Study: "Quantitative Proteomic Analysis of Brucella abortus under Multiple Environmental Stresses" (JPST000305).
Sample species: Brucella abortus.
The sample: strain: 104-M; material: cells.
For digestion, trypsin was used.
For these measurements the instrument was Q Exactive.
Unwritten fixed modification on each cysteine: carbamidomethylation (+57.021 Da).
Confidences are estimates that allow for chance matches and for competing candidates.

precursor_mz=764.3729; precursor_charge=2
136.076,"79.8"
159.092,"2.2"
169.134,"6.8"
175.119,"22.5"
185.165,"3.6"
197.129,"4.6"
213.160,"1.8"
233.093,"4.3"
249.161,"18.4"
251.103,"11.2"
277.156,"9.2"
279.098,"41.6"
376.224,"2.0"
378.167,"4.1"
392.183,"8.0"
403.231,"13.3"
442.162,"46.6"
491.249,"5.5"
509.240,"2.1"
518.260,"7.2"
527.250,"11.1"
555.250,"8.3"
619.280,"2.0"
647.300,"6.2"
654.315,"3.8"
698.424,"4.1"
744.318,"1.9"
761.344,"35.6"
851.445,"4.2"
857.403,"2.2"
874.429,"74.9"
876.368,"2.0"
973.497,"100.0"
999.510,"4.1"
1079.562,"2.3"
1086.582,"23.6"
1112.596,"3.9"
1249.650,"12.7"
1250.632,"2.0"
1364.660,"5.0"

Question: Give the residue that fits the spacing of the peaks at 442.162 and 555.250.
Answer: A residue mass of 113.084, that of leucine or isoleucine (L/I), matches the observed gap of 113.088.

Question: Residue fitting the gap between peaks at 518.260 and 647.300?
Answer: A gap of 129.040 fits glutamate (E), residue mass 129.043.

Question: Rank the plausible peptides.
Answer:
1. YDYIVINEDLDR | almost certain

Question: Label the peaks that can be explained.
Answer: 136.076 -> imm(Y) | 175.119 -> y1 | 185.165 -> internal-IV-CO | 213.160 -> internal-IV | 249.161 -> internal-YI-CO | 251.103 -> a2 | 277.156 -> internal-YI | 279.098 -> b2 | 376.224 -> internal-YIV | 392.183 -> internal-DYI | 403.231 -> y3 | 442.162 -> b3 | 491.249 -> internal-DYIV | 518.260 -> y4 | 527.250 -> a4 | 555.250 -> b4 | 647.300 -> y5 | 654.315 -> b5 | 744.318 -> y6-NH3 | 761.344 -> y6 | 857.403 -> y7-NH3 | 874.429 -> y7 | 973.497 -> y8 | 1086.582 -> y9 | 1249.650 -> y10

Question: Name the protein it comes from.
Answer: Guanylate kinase (gmk, Q57EQ3), residues 173 to 184.

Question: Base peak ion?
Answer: mz=973.497; ion=y8; description=the last 8 residues (VINEDLDR), charge 1+

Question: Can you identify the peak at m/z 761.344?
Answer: mz=761.344; ion=y6; description=the last 6 residues (NEDLDR), charge 1+